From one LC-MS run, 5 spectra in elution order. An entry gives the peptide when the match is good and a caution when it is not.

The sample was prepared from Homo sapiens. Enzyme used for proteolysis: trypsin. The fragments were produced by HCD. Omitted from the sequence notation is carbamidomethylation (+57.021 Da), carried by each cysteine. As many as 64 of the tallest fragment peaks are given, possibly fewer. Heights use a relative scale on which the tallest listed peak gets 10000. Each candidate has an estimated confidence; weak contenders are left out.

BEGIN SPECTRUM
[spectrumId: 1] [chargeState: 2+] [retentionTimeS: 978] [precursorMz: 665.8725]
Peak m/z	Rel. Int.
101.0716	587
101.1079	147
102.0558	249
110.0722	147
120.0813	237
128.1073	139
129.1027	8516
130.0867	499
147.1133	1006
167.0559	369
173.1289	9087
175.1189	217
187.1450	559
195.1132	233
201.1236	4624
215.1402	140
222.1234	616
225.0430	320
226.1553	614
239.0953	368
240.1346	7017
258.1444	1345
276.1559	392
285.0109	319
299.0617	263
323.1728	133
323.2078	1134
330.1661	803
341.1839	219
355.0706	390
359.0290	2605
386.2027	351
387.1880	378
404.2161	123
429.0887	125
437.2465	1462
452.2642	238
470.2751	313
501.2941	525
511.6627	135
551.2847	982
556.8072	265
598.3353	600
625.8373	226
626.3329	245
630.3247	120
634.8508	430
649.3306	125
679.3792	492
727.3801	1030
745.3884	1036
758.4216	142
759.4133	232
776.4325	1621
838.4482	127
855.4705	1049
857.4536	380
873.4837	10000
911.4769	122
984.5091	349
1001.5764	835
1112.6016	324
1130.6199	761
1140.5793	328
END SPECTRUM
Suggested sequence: TVEKPPKFQEK
Certainty: 99%
Other contenders: none
Mass error: +0.9 ppm | From protein: Spectrin beta chain, erythrocytic (SPTB, P11277) | Observed mass: 1329.730 Da
Assigned peaks:
m/z 147.11: y(1)
m/z 276.16: y(2)
m/z 404.22: y(3)
m/z 551.28: y(4)
m/z 679.38: y(5)
m/z 776.43: y(6)
m/z 873.48: y(7)
m/z 437.25: y(7)²⁺
m/z 1001.58: y(8)
m/z 501.29: y(8)²⁺
m/z 1130.62: y(9)
m/z 201.12: b(2)
m/z 330.17: b(3)
m/z 129.10: y(1)-H2O
m/z 130.09: y(1)-NH3
m/z 258.14: y(2)-H2O
m/z 386.20: y(3)-H2O
m/z 387.19: y(3)-NH3
m/z 758.42: y(6)-H2O
m/z 759.41: y(6)-NH3
m/z 855.47: y(7)-H2O
m/z 1112.60: y(9)-H2O
m/z 556.81: y(9)-H2O²⁺
m/z 173.13: a(2)
m/z 195.11: int PP
m/z 226.16: int KP
m/z 323.21: int KPP
m/z 470.28: int PPKF
m/z 598.34: int PPKFQ
m/z 630.32: int PKFQE
m/z 727.38: int PPKFQE
m/z 101.07: imm(Q)
m/z 101.11: imm(K)
m/z 102.06: imm(E)
m/z 120.08: imm(F)

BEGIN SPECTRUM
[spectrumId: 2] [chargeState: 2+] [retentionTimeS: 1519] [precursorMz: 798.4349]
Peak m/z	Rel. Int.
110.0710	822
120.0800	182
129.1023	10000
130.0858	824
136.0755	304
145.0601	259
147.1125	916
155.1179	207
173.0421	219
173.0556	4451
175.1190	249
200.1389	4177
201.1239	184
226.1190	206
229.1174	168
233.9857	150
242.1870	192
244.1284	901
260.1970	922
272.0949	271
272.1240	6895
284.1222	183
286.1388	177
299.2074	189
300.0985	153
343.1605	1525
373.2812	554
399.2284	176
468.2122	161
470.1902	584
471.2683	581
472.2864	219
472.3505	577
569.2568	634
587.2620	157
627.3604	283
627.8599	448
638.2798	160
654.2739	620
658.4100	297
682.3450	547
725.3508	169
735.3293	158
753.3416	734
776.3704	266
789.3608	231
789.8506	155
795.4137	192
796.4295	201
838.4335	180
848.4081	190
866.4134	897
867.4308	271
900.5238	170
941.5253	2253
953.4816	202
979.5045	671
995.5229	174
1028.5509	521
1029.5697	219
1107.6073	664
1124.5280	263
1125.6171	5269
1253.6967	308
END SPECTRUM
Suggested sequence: (carb)-EVAKPSPGEGEVLLK
Certainty: 99%
Other contenders: none
Mass error: -0.9 ppm | From protein: Quinone oxidoreductase PIG3 (TP53I3, Q53FA7) | Observed mass: 1594.855 Da
Assigned peaks:
m/z 147.11: y(1)
m/z 260.20: y(2)
m/z 373.28: y(3)
m/z 472.35: y(4)
m/z 658.41: y(6)
m/z 941.53: y(9)
m/z 471.27: y(9)²⁺
m/z 1028.55: y(10)
m/z 1125.62: y(11)
m/z 1253.70: y(12)
m/z 627.36: y(12)²⁺
m/z 173.06: b(1)
m/z 272.12: b(2)
m/z 343.16: b(3)
m/z 1124.53: b(11)
m/z 129.10: y(1)-H2O
m/z 130.09: y(1)-NH3
m/z 242.19: y(2)-H2O
m/z 1107.61: y(11)-H2O
m/z 145.06: a(1)
m/z 244.13: a(2)
m/z 200.14: int AK
m/z 201.12: int EV-CO
m/z 229.12: int EV
m/z 284.12: int PGE
m/z 286.14: int GEV
m/z 299.21: int VAK
m/z 468.21: int PSPGE
m/z 470.19: int PGEGE
m/z 569.26: int PGEGEV

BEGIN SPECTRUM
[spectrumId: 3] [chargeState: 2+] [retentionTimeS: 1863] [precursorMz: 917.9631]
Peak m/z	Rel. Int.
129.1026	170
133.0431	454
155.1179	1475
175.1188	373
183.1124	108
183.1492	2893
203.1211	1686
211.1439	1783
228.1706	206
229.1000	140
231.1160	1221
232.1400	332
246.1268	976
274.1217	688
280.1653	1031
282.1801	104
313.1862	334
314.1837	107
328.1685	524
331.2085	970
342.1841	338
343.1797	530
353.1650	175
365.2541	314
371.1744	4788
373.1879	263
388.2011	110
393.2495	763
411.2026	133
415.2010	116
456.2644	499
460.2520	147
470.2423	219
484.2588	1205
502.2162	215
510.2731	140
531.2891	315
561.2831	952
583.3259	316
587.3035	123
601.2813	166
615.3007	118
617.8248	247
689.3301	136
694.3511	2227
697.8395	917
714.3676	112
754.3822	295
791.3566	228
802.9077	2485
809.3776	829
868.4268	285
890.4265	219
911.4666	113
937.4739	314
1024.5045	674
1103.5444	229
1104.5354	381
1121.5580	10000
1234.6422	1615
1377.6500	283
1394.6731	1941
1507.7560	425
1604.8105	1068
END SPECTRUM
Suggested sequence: VMPICLPSKDYAEVGR
Certainty: 70%
Other contenders: VMPICLPSKN(deam)YAEVGR - 20%
More than one peptide fits the precursor and some of the fragments.
Observed mass: 1833.912 Da
Assigned peaks (best match):
m/z 175.12: y(1)
m/z 232.14: y(2)
m/z 331.21: y(3)
m/z 460.25: y(4)
m/z 531.29: y(5)
m/z 694.35: y(6)
m/z 809.38: y(7)
m/z 937.47: y(8)
m/z 1024.50: y(9)
m/z 1121.56: y(10)
m/z 561.28: y(10)²⁺
m/z 1234.64: y(11)
m/z 617.82: y(11)²⁺
m/z 1394.67: y(12)
m/z 697.84: y(12)²⁺
m/z 1507.76: y(13)
m/z 754.38: y(13)²⁺
m/z 1604.81: y(14)
m/z 802.91: y(14)²⁺
m/z 868.43: y(15)²⁺
m/z 231.12: b(2)
m/z 328.17: b(3)
m/z 601.28: b(5)
m/z 714.37: b(6)
m/z 314.18: y(3)-NH3
m/z 1103.54: y(10)-H2O
m/z 1104.54: y(10)-NH3
m/z 1377.65: y(12)-NH3
m/z 689.33: y(12)-NH3²⁺
m/z 203.12: a(2)
m/z 183.15: int PI-CO
m/z 211.14: int PI
m/z 229.10: int MP
m/z 246.13: int IC-CO
m/z 274.12: int IC
m/z 313.19: int PSK
m/z 342.18: int MPI
m/z 371.17: int PIC
m/z 484.26: int PICL
m/z 502.22: int MPIC
m/z 133.04: imm(C(cam))

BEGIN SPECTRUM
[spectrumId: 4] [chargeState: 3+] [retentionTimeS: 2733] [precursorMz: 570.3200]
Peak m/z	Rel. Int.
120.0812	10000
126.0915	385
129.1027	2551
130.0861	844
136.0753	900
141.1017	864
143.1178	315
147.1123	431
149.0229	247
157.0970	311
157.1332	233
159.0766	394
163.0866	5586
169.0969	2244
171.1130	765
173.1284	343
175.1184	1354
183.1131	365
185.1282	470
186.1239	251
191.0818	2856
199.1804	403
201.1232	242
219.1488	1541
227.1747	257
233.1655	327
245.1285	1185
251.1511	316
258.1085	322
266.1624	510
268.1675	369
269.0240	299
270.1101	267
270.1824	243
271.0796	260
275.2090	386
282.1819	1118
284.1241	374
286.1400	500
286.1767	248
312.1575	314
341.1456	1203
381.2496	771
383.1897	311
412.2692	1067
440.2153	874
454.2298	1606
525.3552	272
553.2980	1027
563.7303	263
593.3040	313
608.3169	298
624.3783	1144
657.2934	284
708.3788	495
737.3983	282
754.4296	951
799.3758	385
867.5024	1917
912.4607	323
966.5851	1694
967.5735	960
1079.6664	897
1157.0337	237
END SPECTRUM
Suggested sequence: (carb)-FVGDPALVLNDIHKK
Certainty: 99%
Other contenders: none
Mass error: +4.3 ppm | From protein: Dystroglycan 1 (DAG1, Q14118) | Observed mass: 1707.938 Da
Assigned peaks:
m/z 147.11: y(1)
m/z 275.21: y(2)
m/z 412.27: y(3)
m/z 525.36: y(4)
m/z 754.43: y(6)
m/z 867.50: y(7)
m/z 966.59: y(8)
m/z 1079.67: y(9)
m/z 624.38: y(11)²⁺
m/z 191.08: b(1)
m/z 129.10: y(1)-H2O
m/z 130.09: y(1)-NH3
m/z 737.40: y(6)-NH3
m/z 163.09: a(1)
m/z 141.10: int PA-CO
m/z 157.10: int VG
m/z 157.13: int AL-CO
m/z 169.10: int PA
m/z 185.13: int AL
m/z 251.15: int IH
m/z 266.16: int HK
m/z 270.11: int GDP
m/z 282.18: int PAL
m/z 284.12: int DPA
m/z 341.15: int GDPA
m/z 381.25: int PALV
m/z 120.08: imm(F)

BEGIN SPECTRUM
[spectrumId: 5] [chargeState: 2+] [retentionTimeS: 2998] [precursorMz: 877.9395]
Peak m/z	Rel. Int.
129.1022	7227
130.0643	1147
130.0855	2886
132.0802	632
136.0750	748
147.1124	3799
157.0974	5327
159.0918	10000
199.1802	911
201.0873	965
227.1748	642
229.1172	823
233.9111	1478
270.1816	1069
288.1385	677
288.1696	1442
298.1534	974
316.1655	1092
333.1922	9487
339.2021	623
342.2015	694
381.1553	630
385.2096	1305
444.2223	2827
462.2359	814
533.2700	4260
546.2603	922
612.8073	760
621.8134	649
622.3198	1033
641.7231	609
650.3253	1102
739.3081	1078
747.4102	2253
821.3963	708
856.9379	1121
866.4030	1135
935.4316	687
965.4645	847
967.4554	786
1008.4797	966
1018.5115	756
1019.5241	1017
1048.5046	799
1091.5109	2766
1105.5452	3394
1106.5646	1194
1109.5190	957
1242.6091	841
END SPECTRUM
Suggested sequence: (carb)-LIDAGHSEAATIAEWK
Certainty: 99%
Other contenders: none
Mass error: +0.5 ppm | From protein: Spectrin beta chain, erythrocytic (SPTB, P11277) | Observed mass: 1753.864 Da
Assigned peaks:
m/z 147.11: y(1)
m/z 333.19: y(2)
m/z 462.24: y(3)
m/z 533.27: y(4)
m/z 747.41: y(6)
m/z 1018.51: y(9)
m/z 1105.55: y(10)
m/z 1242.61: y(11)
m/z 621.81: y(11)²⁺
m/z 157.10: b(1)
m/z 270.18: b(2)
m/z 385.21: b(3)
m/z 650.33: b(6)
m/z 866.40: b(8)
m/z 1008.48: b(10)
m/z 1109.52: b(11)
m/z 130.09: y(1)-NH3
m/z 316.17: y(2)-NH3
m/z 444.22: y(3)-H2O
m/z 612.81: y(11)-H2O²⁺
m/z 1091.51: b(11)-H2O
m/z 546.26: b(11)-H2O²⁺
m/z 129.10: a(1)
m/z 201.09: int EA
m/z 229.12: int ID
m/z 159.09: imm(W)